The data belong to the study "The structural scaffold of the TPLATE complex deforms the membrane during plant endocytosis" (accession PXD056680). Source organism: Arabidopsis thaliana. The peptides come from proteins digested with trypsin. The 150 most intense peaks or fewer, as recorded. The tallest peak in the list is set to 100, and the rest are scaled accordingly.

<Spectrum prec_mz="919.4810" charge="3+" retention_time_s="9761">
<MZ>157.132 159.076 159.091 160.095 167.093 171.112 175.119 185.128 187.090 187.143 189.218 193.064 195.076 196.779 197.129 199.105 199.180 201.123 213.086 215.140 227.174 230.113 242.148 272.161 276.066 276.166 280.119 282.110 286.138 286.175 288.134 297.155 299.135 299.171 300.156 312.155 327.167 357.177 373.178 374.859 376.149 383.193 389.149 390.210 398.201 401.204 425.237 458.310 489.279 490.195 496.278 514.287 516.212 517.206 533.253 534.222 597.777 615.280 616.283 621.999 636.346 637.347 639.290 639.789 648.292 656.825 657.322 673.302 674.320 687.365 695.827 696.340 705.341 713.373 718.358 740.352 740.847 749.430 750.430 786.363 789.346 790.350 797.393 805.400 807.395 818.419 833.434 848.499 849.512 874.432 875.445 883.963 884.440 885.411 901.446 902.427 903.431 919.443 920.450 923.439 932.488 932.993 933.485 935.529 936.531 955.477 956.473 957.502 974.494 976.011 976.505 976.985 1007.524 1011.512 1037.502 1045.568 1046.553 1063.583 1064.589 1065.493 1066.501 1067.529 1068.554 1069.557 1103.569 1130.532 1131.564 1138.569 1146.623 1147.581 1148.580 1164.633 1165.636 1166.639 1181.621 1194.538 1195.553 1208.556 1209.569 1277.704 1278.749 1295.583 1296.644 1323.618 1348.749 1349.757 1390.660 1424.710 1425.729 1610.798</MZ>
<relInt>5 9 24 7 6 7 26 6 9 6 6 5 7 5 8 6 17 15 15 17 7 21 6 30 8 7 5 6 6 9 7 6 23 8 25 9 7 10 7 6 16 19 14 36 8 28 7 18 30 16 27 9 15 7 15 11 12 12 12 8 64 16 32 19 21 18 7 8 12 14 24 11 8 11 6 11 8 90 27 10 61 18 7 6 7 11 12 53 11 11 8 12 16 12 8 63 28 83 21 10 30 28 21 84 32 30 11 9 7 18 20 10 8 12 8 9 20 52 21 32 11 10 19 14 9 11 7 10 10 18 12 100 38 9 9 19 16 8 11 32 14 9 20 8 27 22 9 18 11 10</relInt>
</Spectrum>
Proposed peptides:
1) LE(cam)TLC(cam)DLYETLAITQSVIFVNTR	40%
2) (cam)-LETLC(cam)DLYETLAITQSVIFVNTR	35%
Same sequence; the site is what is uncertain.
Marked peaks (best match):
- y1, 175.119
- y2, 276.166
- y3, 390.210
- y4, 489.279
- y5, 636.346
- y6, 749.430
- y7, 848.499
- y8, 935.529
- y9, 1063.583
- y10, 1164.633
- y12, 1348.749
- b2, 300.156
- b3, 401.204
- b4, 514.287
- b5, 674.320
- b6, 789.346
- b7, 902.427
- b8, 1065.493
- b9, 1194.538
- b10, 1295.583
- y3-NH3, 373.178
- y9-H2O, 1045.568
- y9-NH3, 1046.553
- y10-H2O, 1146.623
- b3-H2O, 383.193
- b4-H2O, 496.278
- b11-H2O, 1390.660
- a2, 272.161
- a7, 874.432
- a8, 1037.502
- int. LA-CO, 157.132
- int. LA, 185.128
- int. TL-CO, 187.143
- int. TL-H2O, 197.129
- int. TL, 215.140
- int. TQ, 230.113
- int. C(cam)D, 276.066
- int. TLA, 286.175
- int. LC(cam)D, 389.149
- int. TLC(cam)D, 490.195
- y5 isotope, 637.347
- y6 isotope, 750.430
- b6 isotope, 790.350
- b7 isotope, 903.431
- y8 isotope, 936.531
- y9 isotope, 1064.589
- b8 isotope, 1066.501
- y10 isotope, 1165.636
- y10 2nd isotope, 1166.639
- y12 isotope, 1349.757